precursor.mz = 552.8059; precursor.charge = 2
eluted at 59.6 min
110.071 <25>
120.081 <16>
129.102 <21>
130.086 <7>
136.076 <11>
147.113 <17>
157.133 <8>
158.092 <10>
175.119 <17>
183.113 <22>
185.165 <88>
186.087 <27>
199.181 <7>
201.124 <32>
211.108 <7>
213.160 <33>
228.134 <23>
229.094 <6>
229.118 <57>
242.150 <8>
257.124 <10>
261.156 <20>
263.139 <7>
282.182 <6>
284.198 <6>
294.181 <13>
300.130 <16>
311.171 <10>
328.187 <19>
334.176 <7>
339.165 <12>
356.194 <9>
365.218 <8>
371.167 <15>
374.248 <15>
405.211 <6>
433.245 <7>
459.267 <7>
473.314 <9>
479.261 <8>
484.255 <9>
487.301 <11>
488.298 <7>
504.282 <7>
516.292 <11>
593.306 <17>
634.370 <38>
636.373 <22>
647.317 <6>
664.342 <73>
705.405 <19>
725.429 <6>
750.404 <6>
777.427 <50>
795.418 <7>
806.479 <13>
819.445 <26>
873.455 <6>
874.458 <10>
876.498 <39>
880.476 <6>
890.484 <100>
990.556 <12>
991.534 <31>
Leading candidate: LDVIANNAFK
Probability correct: 99%
Other candidates: nothing close
Chemical formula: C50H81N13O15; Calculated monoisotopic mass: 1103.5975 Da; Precursor error: -0.2 ppm; Explained intensity: 36%; Residues whose order the peaks leave open: L1-D2
Peak identities:
110.071 <25> (?)
120.081 <16> (Imm-F)
129.102 <21> (y1-H2O)
130.086 <7> (y1-NH3)
136.076 <11> (?)
147.113 <17> (y1)
157.133 <8> (?)
158.092 <10> (?)
175.119 <17> (?)
183.113 <22> (?)
185.165 <88> (?)
186.087 <27> (?)
199.181 <7> (?)
201.124 <32> (a2)
211.108 <7> (b2-H2O)
213.160 <33> (?)
228.134 <23> (?)
229.094 <6> (?)
229.118 <57> (b2)
242.150 <8> (?)
257.124 <10> (?)
261.156 <20> (?)
263.139 <7> (?)
282.182 <6> (?)
284.198 <6> (int(VIA))
294.181 <13> (y2)
300.130 <16> (int(ANN))
311.171 <10> (?)
328.187 <19> (b3)
334.176 <7> (?)
339.165 <12> (?)
356.194 <9> (?)
365.218 <8> (y3)
371.167 <15> (int(ANNA))
374.248 <15> (?)
405.211 <6> (?)
433.245 <7> (?)
459.267 <7> (?)
473.314 <9> (?)
479.261 <8> (y4)
484.255 <9> (?)
487.301 <11> (?)
488.298 <7> (?)
504.282 <7> (?)
516.292 <11> (?)
593.306 <17> (y5)
634.370 <38> (?)
636.373 <22> (?)
647.317 <6> (y6-NH3)
664.342 <73> (y6)
705.405 <19> (?)
725.429 <6> (?)
750.404 <6> (?)
777.427 <50> (y7)
795.418 <7> (?)
806.479 <13> (?)
819.445 <26> (?)
873.455 <6> (?)
874.458 <10> (?)
876.498 <39> (y8)
880.476 <6> (?)
890.484 <100> (?)
990.556 <12> (?)
991.534 <31> (?)

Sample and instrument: Experimental condition: organism: Blastocrithidia nonstop; strain: p57; material: cells; extract: tryptic peptides (FASP). The proteins were cleaved with trypsin. Peptides were fragmented with HCD and the spectra were recorded on LTQ Orbitrap Elite.